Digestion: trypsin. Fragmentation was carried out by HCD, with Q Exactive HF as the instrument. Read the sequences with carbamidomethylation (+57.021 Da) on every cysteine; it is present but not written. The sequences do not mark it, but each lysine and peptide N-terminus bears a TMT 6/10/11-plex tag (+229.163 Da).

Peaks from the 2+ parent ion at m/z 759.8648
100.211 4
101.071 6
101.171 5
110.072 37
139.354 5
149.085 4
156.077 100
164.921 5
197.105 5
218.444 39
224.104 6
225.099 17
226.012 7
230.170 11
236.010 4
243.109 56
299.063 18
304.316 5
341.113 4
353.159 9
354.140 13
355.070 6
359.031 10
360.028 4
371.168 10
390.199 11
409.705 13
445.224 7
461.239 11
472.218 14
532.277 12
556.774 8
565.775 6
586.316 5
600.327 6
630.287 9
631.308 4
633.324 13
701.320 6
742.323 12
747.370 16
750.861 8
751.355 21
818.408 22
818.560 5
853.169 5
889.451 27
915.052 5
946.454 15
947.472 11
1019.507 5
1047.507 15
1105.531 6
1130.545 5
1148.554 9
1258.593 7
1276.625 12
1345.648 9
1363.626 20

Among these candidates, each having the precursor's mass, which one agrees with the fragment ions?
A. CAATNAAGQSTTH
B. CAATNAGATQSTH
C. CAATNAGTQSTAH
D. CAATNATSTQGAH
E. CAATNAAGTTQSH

E
b and y ions matched to peaks: 12 for A, 12 for B, 9 for C, 9 for D and 18 for E.

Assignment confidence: 99%
Annotated peaks: 101.07 (imm. Q) | 110.07 (imm. H) | 156.08 (y1) | 225.10 (y2-18) | 230.17 (intact tag) | 243.11 (y2) | 353.16 (y3-18) | 354.14 (y3-17) | 371.17 (y3) | 390.20 (b1) | 461.24 (b2) | 472.22 (y4) | 532.28 (b3) | 630.29 (y6) | 633.32 (b4) | 701.32 (y7) | 747.37 (b5) | 750.86 (p-18^2) | 751.36 (p-17^2) | 818.41 (b6) | 889.45 (b7) | 946.45 (b8) | 1047.51 (b9) | 1130.55 (b10-18) | 1148.55 (b10) | 1258.59 (b11-18) | 1276.63 (b11) | 1345.65 (b12-18) | 1363.63 (b12)